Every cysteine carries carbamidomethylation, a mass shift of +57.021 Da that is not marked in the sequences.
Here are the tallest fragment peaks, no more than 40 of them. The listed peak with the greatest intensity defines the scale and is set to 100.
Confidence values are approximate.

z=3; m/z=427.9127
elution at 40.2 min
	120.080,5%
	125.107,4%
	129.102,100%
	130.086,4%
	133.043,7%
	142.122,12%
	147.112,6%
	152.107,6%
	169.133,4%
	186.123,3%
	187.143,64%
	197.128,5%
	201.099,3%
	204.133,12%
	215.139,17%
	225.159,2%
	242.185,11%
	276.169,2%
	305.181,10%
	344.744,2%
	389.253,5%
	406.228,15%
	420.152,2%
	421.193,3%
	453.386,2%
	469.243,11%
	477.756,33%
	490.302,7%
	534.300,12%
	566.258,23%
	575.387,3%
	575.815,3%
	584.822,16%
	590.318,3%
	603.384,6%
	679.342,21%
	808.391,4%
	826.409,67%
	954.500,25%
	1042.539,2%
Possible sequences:
  LTLKFICTTGK, 0.99
Modifications: only the fixed ones; Error: +0.0 ppm; Bond coverage: 10 of 10; Neutral mass: 1280.716 Da; Order not fixed by the main ion series: none
Explained peaks: 147.11 y1 | 204.13 y2 | 305.18 y3 | 406.23 y4 | 566.26 y5 | 679.34 y6 | 826.41 y7 | 954.50 y8 | 477.76 y8²⁺ | 534.30 y9²⁺ | 584.82 y10²⁺ | 215.14 b2 | 603.38 b5 | 129.10 y1-H2O | 130.09 y1-NH3 | 186.12 y2-H2O | 808.39 y7-H2O | 469.24 y8-NH3²⁺ | 575.82 y10-H2O²⁺ | 197.13 b2-H2O | 187.14 a2 | 575.39 a5 | 242.19 internal-LK | 276.17 internal-KF | 389.25 internal-LKF | 420.15 internal-CTTG | 490.30 internal-TLKF | 120.08 imm(F) | 133.04 imm(C(cam))

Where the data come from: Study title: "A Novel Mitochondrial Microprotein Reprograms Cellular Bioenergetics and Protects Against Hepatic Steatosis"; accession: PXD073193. organism=Homo sapiens. The study looks for proteins that interact with MNP33, a newly found 28-amino-acid mitochondrial microprotein that protects against hepatic steatosis. Proteins were immunoprecipitated from human cells, run on a gel, and excised bands were analysed by LC-MS/MS in duplicate experiments. Experimental condition: extract: immunoprecipitate, in-gel tryptic digest. Proteolysis: trypsin. Setup: Orbitrap Exploris 480, HCD.